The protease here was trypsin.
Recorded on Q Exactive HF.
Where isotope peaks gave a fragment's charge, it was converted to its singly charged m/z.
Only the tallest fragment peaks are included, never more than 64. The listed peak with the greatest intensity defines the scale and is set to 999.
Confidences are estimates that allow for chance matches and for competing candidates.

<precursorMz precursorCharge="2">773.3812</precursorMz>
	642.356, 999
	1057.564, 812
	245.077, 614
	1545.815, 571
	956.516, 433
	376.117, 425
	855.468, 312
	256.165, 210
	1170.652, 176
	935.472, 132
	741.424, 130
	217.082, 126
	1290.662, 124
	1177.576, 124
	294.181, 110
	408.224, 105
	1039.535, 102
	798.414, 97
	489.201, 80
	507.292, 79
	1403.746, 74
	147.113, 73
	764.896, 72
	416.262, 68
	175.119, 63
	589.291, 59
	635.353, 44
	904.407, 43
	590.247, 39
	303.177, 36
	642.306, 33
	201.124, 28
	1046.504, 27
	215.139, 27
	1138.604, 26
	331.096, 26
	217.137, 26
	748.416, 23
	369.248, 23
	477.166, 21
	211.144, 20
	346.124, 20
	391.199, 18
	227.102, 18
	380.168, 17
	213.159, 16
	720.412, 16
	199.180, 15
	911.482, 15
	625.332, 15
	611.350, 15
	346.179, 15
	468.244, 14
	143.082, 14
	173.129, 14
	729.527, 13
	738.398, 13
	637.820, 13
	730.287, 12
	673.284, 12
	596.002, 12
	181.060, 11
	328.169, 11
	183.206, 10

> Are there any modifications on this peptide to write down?
No, none.

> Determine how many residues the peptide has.
Peptide length = 13 residues.

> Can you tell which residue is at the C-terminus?
It is arginine (R).

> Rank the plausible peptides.
DEMLTTNVPEIQR
Confidence: very high

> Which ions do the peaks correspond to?
| m/z | ion |
|---|---|
| 175.119 | y1 |
| 215.139 | internal LT |
| 217.082 | a2 |
| 227.102 | internal PE |
| 245.077 | b2 |
| 303.177 | y2 |
| 328.169 | internal MLT-H2O |
| 346.179 | internal MLT |
| 376.117 | b3 |
| 416.262 | y3 |
| 468.244 | internal PEIQ |
| 489.201 | b4 |
| 590.247 | b5 |
| 625.332 | y5-NH3 |
| 642.356 | y5 |
| 673.284 | b6-H2O |
| 741.424 | y6 |
| 855.468 | y7 |
| 904.407 | b8 |
| 956.516 | y8 |
| 1057.564 | y9 |
| 1170.652 | y10 |

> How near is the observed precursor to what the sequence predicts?
The error is -1.7 ppm, given a calculated m/z of 773.3825.

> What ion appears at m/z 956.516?
The ion observed at m/z 956.516 is y8. It represents the last 8 residues (TNVPEIQR), charge 1+.

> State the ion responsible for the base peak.
m/z 642.356, ion y5, the last 5 residues (PEIQR), charge 1+.

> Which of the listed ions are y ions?
y1, y2, y3, y5, y6, y7, y8, y9 and y10.